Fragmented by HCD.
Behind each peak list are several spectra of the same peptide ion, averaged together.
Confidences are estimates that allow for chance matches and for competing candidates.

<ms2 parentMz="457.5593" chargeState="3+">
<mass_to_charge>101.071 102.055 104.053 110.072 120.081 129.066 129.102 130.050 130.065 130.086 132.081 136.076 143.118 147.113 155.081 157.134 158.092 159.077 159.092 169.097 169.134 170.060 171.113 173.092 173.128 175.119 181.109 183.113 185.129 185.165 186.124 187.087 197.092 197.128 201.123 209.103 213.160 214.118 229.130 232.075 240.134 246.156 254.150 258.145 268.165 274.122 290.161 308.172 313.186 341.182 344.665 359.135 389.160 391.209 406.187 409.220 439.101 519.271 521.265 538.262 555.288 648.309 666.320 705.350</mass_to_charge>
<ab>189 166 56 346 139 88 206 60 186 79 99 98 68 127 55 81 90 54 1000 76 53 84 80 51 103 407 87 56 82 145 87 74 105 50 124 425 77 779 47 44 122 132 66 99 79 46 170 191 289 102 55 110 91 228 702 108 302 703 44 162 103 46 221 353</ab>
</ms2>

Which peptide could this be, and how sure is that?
{"HAVTEQWLC(+57.02)AR": 0.99}

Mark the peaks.
175.119,y1
246.156,y2
406.187,y3
519.271,y4
705.350,y5
209.103,b2
308.172,b3
409.220,b4
538.262,b5
666.320,b6
158.092,y1-NH3
229.130,y2-NH3
389.160,y3-NH3
344.665,y5-NH3++
290.161,b3-H2O
391.209,b4-H2O
648.309,b6-H2O
181.109,a2
143.118,int AV-CO
171.113,int AV
173.128,int VT-CO
183.113,int VT-H2O
201.123,int VT
232.075,int C(+57.02)A
274.122,int LC(+57.02)
101.071,immonium Q
102.055,immonium E
110.072,immonium H
159.092,immonium W

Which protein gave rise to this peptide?
tRNA pseudouridine synthase D (truD, Q57261), residues 82 to 92.

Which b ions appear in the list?
b2, b3, b4, b5 and b6.

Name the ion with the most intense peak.
m/z 159.092 = immonium W; the immonium ion of tryptophan.

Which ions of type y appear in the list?
y1, y2, y3, y4 and y5.